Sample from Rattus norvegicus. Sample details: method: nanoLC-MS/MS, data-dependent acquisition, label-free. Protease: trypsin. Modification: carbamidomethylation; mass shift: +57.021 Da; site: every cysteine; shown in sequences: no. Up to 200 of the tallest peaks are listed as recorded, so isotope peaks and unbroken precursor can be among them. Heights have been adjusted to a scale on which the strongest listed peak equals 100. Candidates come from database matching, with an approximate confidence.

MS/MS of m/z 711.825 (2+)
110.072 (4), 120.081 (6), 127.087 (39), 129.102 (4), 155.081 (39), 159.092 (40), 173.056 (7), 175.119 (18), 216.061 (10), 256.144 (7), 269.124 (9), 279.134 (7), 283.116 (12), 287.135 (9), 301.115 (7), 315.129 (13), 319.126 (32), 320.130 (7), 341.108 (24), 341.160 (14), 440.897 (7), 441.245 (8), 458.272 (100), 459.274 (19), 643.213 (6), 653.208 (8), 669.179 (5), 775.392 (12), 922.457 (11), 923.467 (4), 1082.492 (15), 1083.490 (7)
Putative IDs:
#1 GPWCFTTDPSVR [99%]
Modified residues: only the fixed ones
Explained intensity: 65%
Bond coverage: 6 of 11
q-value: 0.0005
From protein: Plasminogen (Plg, Q01177)
Taxon: Rattus norvegicus
Stretches of unproven order: G1-P2, T6-D8, P9-V11
Labelled peaks:
ion	m/z
Imm-F	120.081
a2+	127.087
b2+	155.081
Imm-W	159.092
y1+	175.119
b3+	341.160
y4-NH3+	441.245
y4+	458.272
y4+ M+1	459.274
y7+	775.392
y8+	922.457
y8+ M+1	923.467
y9+	1082.492
y9+ M+1	1083.490